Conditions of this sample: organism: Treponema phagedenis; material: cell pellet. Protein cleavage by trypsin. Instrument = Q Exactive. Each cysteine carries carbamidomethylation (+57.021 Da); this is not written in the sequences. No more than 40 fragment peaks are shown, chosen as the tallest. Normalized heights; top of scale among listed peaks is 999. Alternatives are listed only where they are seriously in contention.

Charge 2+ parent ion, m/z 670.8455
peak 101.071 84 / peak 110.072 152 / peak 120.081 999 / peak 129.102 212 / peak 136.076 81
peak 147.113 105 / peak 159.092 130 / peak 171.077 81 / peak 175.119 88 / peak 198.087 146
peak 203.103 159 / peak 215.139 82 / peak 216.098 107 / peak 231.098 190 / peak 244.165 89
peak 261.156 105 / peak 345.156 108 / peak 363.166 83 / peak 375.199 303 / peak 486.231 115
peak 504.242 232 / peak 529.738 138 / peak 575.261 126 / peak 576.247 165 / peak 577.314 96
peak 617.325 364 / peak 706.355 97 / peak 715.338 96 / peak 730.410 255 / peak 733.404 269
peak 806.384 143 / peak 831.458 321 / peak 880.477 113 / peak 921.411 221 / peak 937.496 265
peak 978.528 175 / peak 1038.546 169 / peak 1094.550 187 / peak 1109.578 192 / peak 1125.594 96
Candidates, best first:
#1 QSFFTIIENNK	confident, 99%
Precursor error: -0.6 ppm
Explained intensity: 56%
Bonds covered: 9 of 10
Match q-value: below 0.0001
Observed mass: 1339.676 Da
Stretches of unproven order: Q1-S2
Marked peaks:
- 147.11: y1
- 261.16: y2
- 375.20: y3
- 504.24: y4
- 617.33: y5
- 730.41: y6
- 831.46: y7
- 978.53: y8
- 1125.59: y9
- 216.10: b2
- 363.17: b3
- 129.10: y1-18
- 486.23: y4-18
- 198.09: b2-18
- 345.16: b3-18
- 706.36: b6-18
- 101.07: a1
- 215.14: internal TI
- 120.08: imm F